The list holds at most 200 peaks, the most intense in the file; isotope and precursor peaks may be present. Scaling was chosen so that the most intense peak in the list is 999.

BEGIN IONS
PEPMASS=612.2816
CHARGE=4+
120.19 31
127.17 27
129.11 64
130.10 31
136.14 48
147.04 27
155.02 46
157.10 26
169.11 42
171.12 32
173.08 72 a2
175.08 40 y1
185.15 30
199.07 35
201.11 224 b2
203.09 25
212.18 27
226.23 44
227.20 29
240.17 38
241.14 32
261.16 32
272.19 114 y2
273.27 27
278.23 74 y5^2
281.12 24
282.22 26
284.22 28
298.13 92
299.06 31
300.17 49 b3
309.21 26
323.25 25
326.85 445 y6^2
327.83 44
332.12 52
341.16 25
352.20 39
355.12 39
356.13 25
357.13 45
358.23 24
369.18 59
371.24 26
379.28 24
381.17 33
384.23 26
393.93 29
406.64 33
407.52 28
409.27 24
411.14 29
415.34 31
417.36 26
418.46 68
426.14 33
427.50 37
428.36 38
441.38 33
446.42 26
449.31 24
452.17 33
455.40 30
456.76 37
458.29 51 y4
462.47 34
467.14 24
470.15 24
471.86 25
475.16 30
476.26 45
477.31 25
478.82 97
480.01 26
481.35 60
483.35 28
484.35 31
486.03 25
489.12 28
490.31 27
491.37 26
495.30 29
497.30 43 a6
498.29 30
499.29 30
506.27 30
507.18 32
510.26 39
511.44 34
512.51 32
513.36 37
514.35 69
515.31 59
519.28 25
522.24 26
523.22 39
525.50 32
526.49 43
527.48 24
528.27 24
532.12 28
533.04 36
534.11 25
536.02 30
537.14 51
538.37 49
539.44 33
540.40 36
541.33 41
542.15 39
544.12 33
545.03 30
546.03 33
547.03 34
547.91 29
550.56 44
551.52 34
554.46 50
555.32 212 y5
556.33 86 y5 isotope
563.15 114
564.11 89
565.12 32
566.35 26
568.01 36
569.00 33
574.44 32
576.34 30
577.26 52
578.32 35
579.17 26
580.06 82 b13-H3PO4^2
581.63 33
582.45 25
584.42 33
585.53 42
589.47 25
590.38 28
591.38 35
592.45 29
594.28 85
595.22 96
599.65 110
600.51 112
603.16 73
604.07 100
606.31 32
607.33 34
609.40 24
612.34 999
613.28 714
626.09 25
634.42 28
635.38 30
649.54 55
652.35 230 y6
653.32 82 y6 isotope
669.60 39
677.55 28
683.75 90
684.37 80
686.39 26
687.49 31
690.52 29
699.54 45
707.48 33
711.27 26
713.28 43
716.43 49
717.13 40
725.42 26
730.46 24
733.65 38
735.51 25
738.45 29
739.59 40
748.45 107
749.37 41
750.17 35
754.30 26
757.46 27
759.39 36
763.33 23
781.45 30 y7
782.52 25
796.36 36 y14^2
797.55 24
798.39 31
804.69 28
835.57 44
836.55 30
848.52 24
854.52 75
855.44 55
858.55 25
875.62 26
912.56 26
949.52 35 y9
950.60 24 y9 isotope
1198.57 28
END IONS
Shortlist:
* AEVPGATGGDS[Phospho]PHLQPAEPPGEPR, 0.95
Molecular formula: C101H157N30O39P | Calculated monoisotopic mass: 2445.0962 Da | Error: +0.5 ppm | Intensity explained: 18% | Source protein: Myelin expression factor 2 (MYEF2, Q9P2K5) | Residues: 7-30 | Precursor neutral mass: 2445.097 Da | Stretches of unproven order: A1-E2, P4-D10, S11-Q15, P16-A17, G21-E22

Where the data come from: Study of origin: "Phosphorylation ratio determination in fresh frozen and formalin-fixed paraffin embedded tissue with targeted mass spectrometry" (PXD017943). This sample is of Homo sapiens origin. The sample: material: fresh frozen brain tissue; clinical group: normal brain. Data acquired on Orbitrap Fusion Lumos. Expect fragment mass errors of up to 0.5 m/z.